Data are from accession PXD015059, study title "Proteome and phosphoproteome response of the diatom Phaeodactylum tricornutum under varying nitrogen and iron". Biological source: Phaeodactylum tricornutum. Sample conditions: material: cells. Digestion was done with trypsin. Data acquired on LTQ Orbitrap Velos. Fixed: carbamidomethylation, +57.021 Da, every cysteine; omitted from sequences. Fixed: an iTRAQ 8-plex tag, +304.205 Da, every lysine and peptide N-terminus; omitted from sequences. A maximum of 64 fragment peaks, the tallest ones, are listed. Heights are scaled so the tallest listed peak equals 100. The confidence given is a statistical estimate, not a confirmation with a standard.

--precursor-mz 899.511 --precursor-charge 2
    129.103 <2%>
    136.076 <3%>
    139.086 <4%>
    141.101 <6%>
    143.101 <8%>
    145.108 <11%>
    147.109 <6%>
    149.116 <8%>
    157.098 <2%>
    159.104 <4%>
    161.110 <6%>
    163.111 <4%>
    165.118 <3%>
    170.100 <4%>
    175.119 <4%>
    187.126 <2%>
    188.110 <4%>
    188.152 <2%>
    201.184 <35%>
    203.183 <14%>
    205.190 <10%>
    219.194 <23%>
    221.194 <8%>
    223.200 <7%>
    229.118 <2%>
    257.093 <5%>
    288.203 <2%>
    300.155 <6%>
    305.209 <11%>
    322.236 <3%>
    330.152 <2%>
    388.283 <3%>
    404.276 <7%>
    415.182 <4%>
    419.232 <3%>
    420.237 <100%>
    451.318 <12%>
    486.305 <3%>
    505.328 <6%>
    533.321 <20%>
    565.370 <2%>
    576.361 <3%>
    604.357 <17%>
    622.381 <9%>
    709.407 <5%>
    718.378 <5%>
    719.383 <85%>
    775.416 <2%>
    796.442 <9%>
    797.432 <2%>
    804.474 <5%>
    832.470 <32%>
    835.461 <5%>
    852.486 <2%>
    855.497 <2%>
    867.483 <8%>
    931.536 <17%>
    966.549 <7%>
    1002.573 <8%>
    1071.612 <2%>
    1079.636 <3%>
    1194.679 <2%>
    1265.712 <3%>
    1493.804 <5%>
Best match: DIADIVASSGNK
Conf.: 99%
Next best: n/a
Calculated mass: 1797.0094 Da | Intensity explained: 61% | Bonds covered: 11 of 11 | Protein match: Prohibitin (PHATRDRAFT_12799, B7G0J8) | Residues: 221-232 | Neutral mass: 1797.007 Da
Fragment matches: y1 at 451.318, y2 at 565.370, y3 at 622.381, y4 at 709.407, y5 at 796.442, y6 at 867.483, y7 at 966.549, y8 at 1079.636, y9 at 1194.679, y10 at 1265.712, b1 at 420.237, b2 at 533.321, b3 at 604.357, b4 at 719.383, b5 at 832.470, b6 at 931.536, b7 at 1002.573, b8-H2O at 1071.612, a2 at 505.328, a3 at 576.361, a5 at 804.474, internal-DI at 229.118, internal-IAD at 300.155, whole tag at 305.209